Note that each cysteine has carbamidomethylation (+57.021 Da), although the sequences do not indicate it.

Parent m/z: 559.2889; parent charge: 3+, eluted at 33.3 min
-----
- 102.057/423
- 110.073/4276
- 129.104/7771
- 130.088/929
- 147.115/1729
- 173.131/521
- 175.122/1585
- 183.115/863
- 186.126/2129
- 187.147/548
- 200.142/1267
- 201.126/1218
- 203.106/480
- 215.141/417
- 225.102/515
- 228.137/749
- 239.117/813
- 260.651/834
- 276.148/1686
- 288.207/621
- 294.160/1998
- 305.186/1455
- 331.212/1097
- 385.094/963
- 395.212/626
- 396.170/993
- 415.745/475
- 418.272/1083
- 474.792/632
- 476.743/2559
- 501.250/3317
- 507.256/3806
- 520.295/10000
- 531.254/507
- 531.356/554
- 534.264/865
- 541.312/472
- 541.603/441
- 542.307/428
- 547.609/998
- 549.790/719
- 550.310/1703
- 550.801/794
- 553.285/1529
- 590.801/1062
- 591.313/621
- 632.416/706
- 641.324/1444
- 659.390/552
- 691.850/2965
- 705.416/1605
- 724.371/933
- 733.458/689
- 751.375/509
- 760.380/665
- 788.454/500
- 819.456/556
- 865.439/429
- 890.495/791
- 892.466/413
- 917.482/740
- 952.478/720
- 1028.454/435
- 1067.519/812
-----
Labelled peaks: {"y1 +R": 175.122, "y4 +PFT": 520.295, "y4++": 260.651, "y6 +GK": 705.416, "y7 +C": 865.439, "y8 +S": 952.478, "y8++": 476.743, "y10++ +LD": 590.801, "y11++ +T": 641.324, "y12++ +T": 691.850, "y13++ +H": 760.380, "y13+++": 507.256, "b3 +GVH": 294.160, "b4 +T": 395.212, "b7 +TLD": 724.371, "b10 +SCG": 1028.454, "y13-H2O++": 751.375, "b3-H2O": 276.148, "a2": 129.104, "p-H2O+++": 553.285, "int. GK": 186.126, "int. TL-CO": 187.147, "int. TT": 203.106, "int. TL": 215.141, "int. HT": 239.117, "immonium H": 110.073}
Call: GVHTTLDSCGKPFTR
Match probability: 0.99
Modifications: only the fixed ones
Intensity explained: 61%
Bond coverage: 10 of 14
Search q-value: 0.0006
Residues the ladder does not order: G1-V2, L6-D7, P12-T14

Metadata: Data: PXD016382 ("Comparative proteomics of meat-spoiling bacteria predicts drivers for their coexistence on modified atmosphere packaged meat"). Experimental condition: material: bacterial cells; medium: meat simulation medium; time: exponential growth phase. Enzyme used for proteolysis: trypsin. For these measurements the instrument was Q Exactive HF-X and fragmentation was done by HCD.